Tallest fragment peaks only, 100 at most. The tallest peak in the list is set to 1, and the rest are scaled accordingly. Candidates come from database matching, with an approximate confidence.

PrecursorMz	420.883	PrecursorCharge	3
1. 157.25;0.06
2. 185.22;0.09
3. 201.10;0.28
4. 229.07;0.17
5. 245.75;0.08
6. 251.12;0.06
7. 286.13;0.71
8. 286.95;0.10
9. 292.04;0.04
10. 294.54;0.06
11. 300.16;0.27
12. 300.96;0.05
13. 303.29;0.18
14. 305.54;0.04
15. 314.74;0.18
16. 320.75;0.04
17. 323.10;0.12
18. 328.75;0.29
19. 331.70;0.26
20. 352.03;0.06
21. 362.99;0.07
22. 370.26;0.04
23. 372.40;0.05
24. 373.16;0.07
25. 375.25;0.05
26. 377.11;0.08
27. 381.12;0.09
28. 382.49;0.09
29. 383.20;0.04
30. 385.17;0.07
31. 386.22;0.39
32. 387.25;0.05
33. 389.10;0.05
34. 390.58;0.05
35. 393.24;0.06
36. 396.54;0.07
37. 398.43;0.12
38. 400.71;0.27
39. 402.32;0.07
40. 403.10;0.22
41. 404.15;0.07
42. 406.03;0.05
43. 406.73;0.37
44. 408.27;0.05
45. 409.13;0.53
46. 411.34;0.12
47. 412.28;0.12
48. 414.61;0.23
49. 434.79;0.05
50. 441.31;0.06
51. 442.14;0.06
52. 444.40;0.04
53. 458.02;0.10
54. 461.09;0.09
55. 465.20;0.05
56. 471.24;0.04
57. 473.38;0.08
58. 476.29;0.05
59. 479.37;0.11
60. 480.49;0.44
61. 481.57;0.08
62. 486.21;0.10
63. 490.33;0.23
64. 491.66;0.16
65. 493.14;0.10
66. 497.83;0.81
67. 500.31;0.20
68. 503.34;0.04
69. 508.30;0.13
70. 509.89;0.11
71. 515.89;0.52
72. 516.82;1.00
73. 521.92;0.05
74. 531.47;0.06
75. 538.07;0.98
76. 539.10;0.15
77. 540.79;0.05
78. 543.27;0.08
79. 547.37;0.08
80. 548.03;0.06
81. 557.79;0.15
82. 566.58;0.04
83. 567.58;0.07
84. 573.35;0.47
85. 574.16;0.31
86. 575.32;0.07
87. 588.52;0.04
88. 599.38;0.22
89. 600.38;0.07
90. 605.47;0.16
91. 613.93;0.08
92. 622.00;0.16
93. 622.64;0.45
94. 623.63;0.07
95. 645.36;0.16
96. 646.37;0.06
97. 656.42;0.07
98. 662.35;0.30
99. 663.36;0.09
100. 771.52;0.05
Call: DLRDVGDWR(cit)K
Confidence: 85%
Calculated mass: 1259.6258 Da
Explained intensity: 37%
Backbone bonds with an ion: 9 of 9
Species: Mus musculus
Measured neutral mass: 1259.627 Da
Order not shown by the fragments: none
Labelled peaks: y8(2+) (516.82), y2-H2O (286.13), y9(2+) (573.35), b7(2+) (386.22), y5 (662.35), b6(2+) (328.75), a2 (201.10), b5(2+) (300.16), y5(2+) (331.70), y3 (490.33), b5 (599.38), b4 (500.31), y4(2+) (303.29), b2 (229.07), y4 (605.47), b9(2+) (557.79), b8(2+) (479.37), y5 iso1 (663.36), y6(2+) (381.12), y3(2+) (245.75), b5 iso1 (600.38), b6 (656.42), b3 (385.17), b7 (771.52)

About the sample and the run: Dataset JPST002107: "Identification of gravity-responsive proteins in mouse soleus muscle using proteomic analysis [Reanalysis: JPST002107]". The sample originates from Mus musculus. The sample: strain: C57BL/6J; material: soleus muscle; treatment: hypergravity. The proteins underwent trypsin digestion. Instrument of acquisition: LTQ Orbitrap Elite. Expect fragment mass errors of up to 0.5 m/z.